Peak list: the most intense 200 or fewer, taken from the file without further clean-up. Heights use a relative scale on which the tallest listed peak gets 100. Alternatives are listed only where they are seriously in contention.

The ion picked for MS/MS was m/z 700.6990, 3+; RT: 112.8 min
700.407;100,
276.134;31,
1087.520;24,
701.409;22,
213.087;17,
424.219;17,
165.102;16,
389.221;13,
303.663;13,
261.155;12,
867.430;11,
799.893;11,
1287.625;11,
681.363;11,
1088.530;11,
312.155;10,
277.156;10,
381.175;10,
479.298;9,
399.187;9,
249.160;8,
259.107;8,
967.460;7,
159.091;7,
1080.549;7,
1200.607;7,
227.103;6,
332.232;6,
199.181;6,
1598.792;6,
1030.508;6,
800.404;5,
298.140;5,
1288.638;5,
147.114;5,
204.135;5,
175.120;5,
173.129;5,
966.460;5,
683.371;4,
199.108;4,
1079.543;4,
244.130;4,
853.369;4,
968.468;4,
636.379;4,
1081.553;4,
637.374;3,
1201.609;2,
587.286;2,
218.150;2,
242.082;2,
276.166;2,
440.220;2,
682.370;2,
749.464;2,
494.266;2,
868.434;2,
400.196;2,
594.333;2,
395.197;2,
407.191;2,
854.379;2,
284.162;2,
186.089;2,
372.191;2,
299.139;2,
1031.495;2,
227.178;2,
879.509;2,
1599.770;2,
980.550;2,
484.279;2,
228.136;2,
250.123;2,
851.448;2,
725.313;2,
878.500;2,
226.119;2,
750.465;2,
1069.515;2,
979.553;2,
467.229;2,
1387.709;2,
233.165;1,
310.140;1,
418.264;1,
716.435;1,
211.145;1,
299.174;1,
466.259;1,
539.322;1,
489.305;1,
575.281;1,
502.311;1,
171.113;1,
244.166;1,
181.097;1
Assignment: FQLLPDVSIGYWSDFKGK
How sure: high, 99%
Calculated mass: 2099.0728 Da | Mass error: +1.1 ppm | Explained intensity: 41% | Protein: PTS sugar transporter subunit IIB (IGS65_008840, A0AAX1K2C7) | Position in protein: 144-161 | Taxon: Streptococcus mutans | Measured neutral mass: 2099.075 Da | Order not shown by the fragments: F1-Q2, P5-V7
What each peak is:
147.114	y1+
159.091	imm W
171.113	internal-IG
199.181	internal-LL-CO
204.135	y2+
211.145	internal-LP
213.087	internal-PD
227.178	internal-LL
259.107	b2-NH3+
276.134	b2+
312.155	internal-PDV
332.232	y3+
372.191	b3-NH3+
389.221	b3+
399.187	internal-PDVS
479.298	y4+
502.311	b4+
594.333	y5+
681.363	y6+
682.370	y6+ 13C
799.893	y14++
867.430	y7+
868.434	y7+ 13C
1030.508	y8+
1069.515	y9-H2O+
1087.520	y9+
1088.530	y9+ 13C
1200.607	y10+
1201.609	y10+ 13C
1287.625	y11+
1288.638	y11+ 13C
1598.792	y14+
Likely also present: DTLHEEQLIKIPEATPTELFASLAK, 4+, precursor 699.38. Ions: y2+ 218.150, b4+ 467.229, y5+ 489.305, b6+ 725.313, y7+ 749.464, b7+ 853.369, y8+ 878.500, b8+ 966.460, y9+ 979.553, b9+ 1079.543

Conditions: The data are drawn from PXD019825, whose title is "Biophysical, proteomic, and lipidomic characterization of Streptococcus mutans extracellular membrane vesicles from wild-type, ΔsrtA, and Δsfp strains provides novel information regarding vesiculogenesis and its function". The sample under study is from Streptococcus mutans serotype C. Sample conditions: material: cytoplasmic membrane; medium: Terleckyj defined medium; genotype: wild type. The digest was prepared with trypsin. The instrument was Q Exactive HF.